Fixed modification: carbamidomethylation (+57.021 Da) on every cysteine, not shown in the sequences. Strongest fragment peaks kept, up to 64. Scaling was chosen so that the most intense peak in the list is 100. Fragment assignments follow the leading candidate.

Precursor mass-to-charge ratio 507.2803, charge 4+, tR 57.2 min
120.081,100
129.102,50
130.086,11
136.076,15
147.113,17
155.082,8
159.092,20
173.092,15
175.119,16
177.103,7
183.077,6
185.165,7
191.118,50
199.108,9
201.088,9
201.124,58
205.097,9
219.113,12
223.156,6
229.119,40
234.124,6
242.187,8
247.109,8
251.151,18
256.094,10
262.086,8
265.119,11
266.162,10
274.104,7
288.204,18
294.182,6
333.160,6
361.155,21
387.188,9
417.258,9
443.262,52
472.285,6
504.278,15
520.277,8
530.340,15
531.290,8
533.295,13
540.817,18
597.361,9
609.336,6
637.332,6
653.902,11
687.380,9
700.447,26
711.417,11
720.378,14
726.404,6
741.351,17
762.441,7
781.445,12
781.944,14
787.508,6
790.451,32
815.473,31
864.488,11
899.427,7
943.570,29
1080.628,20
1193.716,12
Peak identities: 147.113 y1 +K; 417.258 y3 +NR; 530.340 y4 +I; 700.447 y6 +GI; 815.473 y7 +D; 943.570 y8 +K; 472.285 y8++; 1080.628 y9 +H; 540.817 y9++; 1193.716 y10 +L; 597.361 y10++; 653.902 y11++ +I; 711.417 y12++ +D; 790.451 y14++ +GT; 229.119 b2 +VE; 129.102 y1-H2O; 130.086 y1-NH3; 781.445 y14-H2O++; 781.944 y14-NH3++; 201.124 a2; 173.092 internal EA-CO; 177.103 internal FG-CO; 183.077 internal EA-H2O; 191.118 internal AF-CO; 201.088 internal EA; 205.097 internal FG; 219.113 internal AF; 223.156 internal LH-CO; 251.151 internal LH; 256.094 internal GTD-H2O; 266.162 internal HK; 274.104 internal GTD; 387.188 internal GTDI; 120.081 immonium F
Proposed sequence: VEAFGTDILHKDGIINRK
Conf.: 99%
Chemical formula: C90H148N26O27 | Monoisotopic mass: 2025.1007 Da | Intensity explained: 67% | Source protein: Bifunctional coenzyme A synthase (COASY, Q13057) | Observed mass: 2025.092 Da | Residues the ladder does not order: V1-E2, A3-F4, G5-T6, G13-I14, N16-R17

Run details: Sample: Homo sapiens. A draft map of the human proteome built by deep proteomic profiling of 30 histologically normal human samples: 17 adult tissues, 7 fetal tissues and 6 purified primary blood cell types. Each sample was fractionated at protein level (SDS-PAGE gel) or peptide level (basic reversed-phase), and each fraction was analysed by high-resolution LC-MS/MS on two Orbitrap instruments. Sample details: clinical group: histologically normal; time: fetal; material: liver; extract: basic reversed-phase peptide fractionation; method: basic reversed-phase fractionation, LTQ Orbitrap Elite; fraction: 20. Fragmented by HCD.